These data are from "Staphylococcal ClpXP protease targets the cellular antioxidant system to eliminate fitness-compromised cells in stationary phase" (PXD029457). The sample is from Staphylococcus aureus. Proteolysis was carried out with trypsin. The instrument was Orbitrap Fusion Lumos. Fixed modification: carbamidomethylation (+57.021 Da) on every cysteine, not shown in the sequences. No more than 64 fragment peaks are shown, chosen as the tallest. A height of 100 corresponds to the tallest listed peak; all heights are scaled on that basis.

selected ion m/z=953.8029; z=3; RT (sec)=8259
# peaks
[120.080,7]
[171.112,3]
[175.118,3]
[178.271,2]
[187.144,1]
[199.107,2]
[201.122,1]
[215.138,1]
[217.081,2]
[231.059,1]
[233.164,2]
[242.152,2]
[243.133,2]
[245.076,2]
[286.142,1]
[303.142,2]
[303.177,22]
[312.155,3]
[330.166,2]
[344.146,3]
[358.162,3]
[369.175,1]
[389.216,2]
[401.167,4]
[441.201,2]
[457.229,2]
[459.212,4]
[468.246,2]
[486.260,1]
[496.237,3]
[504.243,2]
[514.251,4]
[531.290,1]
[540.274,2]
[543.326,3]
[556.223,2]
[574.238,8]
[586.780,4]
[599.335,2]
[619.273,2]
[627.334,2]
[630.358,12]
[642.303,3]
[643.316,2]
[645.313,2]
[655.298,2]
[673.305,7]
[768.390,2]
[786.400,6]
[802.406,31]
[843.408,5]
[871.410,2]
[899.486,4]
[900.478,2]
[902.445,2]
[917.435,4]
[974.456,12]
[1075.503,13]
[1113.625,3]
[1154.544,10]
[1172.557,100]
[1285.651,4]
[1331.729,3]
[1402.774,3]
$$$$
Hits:
1. DTLEDVLGIDDIQFIPTGN[Deamidated]GDVIDGAR (secure)
PTMs: deamidation on N19
Chemical formula: C123H195N31O47
Error: +1.6 ppm
Explained intensity: 85%
Backbone bonds with an ion: 17 of 26
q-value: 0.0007
Source protein: Arginine deiminase (arcA, P63553)
Observed mass: 2858.387 Da
Order not shown by the fragments: D1-T2, I9-F14, G20-D21, I23-D24, G25-A26
Explained peaks: 120.080 [immonium F]; 171.112 [int LG]; 175.118 [y1]; 187.144 [int TL-CO]; 199.107 [int PT]; 215.138 [int TL]; 217.081 [b2]; 242.152 [int IQ]; 243.133 [int LE]; 245.076 [int ED]; 286.142 [int GID]; 303.177 [y3]; 312.155 [b3-H2O]; 330.166 [b3]; 344.146 [int EDV]; 358.162 [int LED]; 389.216 [int IQF]; 401.167 [int GIDD]; 441.201 [b4-H2O]; 457.229 [int LEDV]; 459.212 [b4]; 504.243 [int DIQF]; 531.290 [y5]; 556.223 [b5-H2O]; 574.238 [b5]; 586.780 [y12++]; 630.358 [y6]; 643.316 [y13++]; 645.313 [a6]; 655.298 [b6-H2O]; 673.305 [b6]; 768.390 [b7-H2O]; 786.400 [b7]; 802.406 [y8]; 843.408 [b8]; 917.435 [y9]; 974.456 [y10]; 1075.503 [y11]; 1154.544 [y12-H2O]; 1172.557 [y12]; 1285.651 [y13]